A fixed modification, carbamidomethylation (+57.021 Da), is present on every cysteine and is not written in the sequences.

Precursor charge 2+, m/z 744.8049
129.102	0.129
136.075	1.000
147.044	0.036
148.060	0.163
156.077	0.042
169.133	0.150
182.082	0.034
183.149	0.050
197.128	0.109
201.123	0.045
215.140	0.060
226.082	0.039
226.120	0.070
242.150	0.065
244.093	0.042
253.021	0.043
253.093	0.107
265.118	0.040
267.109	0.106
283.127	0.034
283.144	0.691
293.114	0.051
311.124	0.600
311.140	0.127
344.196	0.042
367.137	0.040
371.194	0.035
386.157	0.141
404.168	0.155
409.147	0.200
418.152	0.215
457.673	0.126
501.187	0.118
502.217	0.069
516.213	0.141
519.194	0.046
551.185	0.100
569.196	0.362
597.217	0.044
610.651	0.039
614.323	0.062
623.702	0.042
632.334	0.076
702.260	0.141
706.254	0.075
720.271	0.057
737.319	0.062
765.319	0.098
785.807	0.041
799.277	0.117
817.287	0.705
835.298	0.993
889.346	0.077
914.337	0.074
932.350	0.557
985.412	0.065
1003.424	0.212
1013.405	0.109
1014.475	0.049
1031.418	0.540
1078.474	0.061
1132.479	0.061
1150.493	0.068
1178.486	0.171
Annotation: 148.060 -> y1; 311.124 -> y2; 267.109 -> b2; 404.168 -> b3; 519.194 -> b4; 720.271 -> b6; 835.298 -> b7; 418.152 -> b7++; 932.350 -> b8; 1031.418 -> b9; 516.213 -> b9++; 1178.486 -> b10; 293.114 -> y2-H2O; 386.157 -> b3-H2O; 501.187 -> b4-H2O; 702.260 -> b6-H2O; 817.287 -> b7-H2O; 409.147 -> b7-H2O++; 914.337 -> b8-H2O; 457.673 -> b8-H2O++; 1013.405 -> b9-H2O; 1003.424 -> a9; 1150.493 -> a10; 169.133 -> internal PV-CO; 197.128 -> internal PV; 253.093 -> internal HD; 283.144 -> internal FY-CO; 311.140 -> internal FY; 344.196 -> internal PVF; 367.137 -> internal HDN; 136.075 -> imm(Y)
Proposed peptide: EHHDNSDPVFYE (confidence 99%)
PTMs: none | Elemental formula: C65H85N17O24 | Share of listed intensity explained: 78% | Observed mass: 1487.595 Da | Order taken from the database: E1-H2, N5-S6

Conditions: The material is from Caenorhabditis elegans. Experimental condition: strain: syp-4::ha(ie29); gfp::cosa-1(meIs8); genotype: HA-tagged SYP-4, GFP-tagged COSA-1; material: meiotic nuclei from germline; time: young adult (48 hours after L1); medium: peptone-enriched nematode growth medium with E. coli OP50; treatment: bait: anti-HA antibody (SYP-4::HA); extract: anti-HA immunoprecipitation, in-gel digestion. Proteolysis was carried out with chymotrypsin.